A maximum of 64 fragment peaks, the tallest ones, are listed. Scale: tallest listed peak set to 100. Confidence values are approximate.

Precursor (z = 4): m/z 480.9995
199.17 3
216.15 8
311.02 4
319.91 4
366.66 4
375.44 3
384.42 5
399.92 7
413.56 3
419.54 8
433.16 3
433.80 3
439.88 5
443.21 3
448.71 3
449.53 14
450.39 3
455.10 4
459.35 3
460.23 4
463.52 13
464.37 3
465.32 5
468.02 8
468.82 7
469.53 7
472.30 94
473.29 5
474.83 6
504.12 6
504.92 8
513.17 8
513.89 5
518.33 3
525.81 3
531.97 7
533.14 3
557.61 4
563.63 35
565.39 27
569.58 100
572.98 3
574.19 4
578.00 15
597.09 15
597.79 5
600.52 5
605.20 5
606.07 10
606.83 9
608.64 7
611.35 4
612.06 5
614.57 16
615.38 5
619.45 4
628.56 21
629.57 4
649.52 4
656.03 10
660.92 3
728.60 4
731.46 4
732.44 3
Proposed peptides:
  SQIHSLTEQVSHLEANK (confidence 0.99)
Calculated mass: 1919.9701 Da
Precursor error: -0.6 ppm
Bond coverage: 5 of 16
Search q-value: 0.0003
Precursor neutral mass: 1919.969 Da
Matched peaks: {"y8^2+": 449.53, "y10^2+": 578.00, "y11^2+": 628.56, "y15^3+": 569.58, "b2": 216.15, "b11^2+": 606.07, "b11-H2O^2+": 597.09, "y9^2+ or b9^2+": 513.17}

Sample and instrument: The sample was sourced from Magallana gigas. Recorded for this sample: material: gill mitochondria; extract: phosphoprotein-enriched mitochondrial proteins. The sample was digested using trypsin. MS2 fragmentation method: CID. Fragment tolerance: 0.5 m/z.